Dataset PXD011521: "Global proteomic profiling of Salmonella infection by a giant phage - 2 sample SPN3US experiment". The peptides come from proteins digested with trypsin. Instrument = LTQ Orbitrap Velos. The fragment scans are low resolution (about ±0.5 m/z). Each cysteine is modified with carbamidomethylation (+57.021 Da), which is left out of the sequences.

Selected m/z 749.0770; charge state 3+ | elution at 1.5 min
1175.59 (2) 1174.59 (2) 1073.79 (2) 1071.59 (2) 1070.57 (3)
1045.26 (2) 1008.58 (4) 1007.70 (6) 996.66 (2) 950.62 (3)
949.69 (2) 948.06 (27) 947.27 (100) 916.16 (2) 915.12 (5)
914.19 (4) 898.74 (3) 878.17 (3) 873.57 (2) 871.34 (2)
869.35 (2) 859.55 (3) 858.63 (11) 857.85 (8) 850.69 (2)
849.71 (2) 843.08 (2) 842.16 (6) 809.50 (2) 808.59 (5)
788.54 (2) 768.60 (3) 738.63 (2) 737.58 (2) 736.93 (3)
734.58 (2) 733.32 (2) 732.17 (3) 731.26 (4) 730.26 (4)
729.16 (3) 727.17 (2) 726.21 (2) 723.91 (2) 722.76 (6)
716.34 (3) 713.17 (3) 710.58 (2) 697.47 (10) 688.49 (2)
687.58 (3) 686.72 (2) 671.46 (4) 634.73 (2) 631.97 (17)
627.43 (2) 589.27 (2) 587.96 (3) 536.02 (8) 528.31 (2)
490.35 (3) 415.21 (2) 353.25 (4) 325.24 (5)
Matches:
#1 VGPVPIFYSPYLQLPVGDKR [0.90]
Mods: none
Monoisotopic mass: 2244.2307 Da
Explained intensity: 44%
Backbone bonds with an ion: 7 of 19
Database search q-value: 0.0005
Observed mass: 2244.209 Da
Stretches of unproven order: V1-G2, P3-V4, S9-L14, P15-R20
What each peak is: y6 at 671.46; y13^2 at 768.60; y14^2 at 842.16; y15^2 at 898.74; y16^2 at 947.27; y16^3 at 631.97; y18^2 at 1045.26; y18^3 at 697.47; b4 at 353.25; b8 at 873.57